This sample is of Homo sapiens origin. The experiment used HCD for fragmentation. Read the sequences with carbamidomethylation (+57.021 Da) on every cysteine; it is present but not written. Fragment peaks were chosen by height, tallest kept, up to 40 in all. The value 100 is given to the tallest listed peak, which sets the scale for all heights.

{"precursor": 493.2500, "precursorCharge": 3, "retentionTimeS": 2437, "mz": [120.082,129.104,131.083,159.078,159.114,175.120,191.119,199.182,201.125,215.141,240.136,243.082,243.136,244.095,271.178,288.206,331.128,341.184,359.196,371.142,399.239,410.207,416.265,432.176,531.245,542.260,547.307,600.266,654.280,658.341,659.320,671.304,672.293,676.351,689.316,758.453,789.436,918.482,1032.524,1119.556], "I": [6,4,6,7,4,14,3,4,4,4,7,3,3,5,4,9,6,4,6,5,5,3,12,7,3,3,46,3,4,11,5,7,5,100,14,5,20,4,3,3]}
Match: ASVTSNEIEMQLR, probability 0.90
Modifications: none
Formula: C60H104N18O23S
Mass error: +2.7 ppm
Intensity explained: 87%
Cleavages seen: 10 of 12
Protein match: Centrosomal protein of 76 kDa (CEP76, Q8TAP6)
Position in protein: 521-533
Protein's organism: Homo sapiens
Fragment assignments:
a2: 131.08
b2: 159.08
y1: 175.12
internal VT: 201.13
internal EI-CO: 215.14
b3-H2O: 240.14
internal EI: 243.14
internal NE: 244.10
y2-NH3: 271.18
y2: 288.21
internal SNE: 331.13
b4-H2O: 341.18
b4: 359.20
y3-NH3: 399.24
y3: 416.27
internal TSNE: 432.18
b6-H2O: 542.26
y4: 547.31
y5-H2O: 658.34
y5-NH3: 659.32
b7-H2O: 671.30
b7-NH3: 672.29
y5: 676.35
b7: 689.32
y6: 789.44
y7: 918.48
y8: 1032.52
y9: 1119.56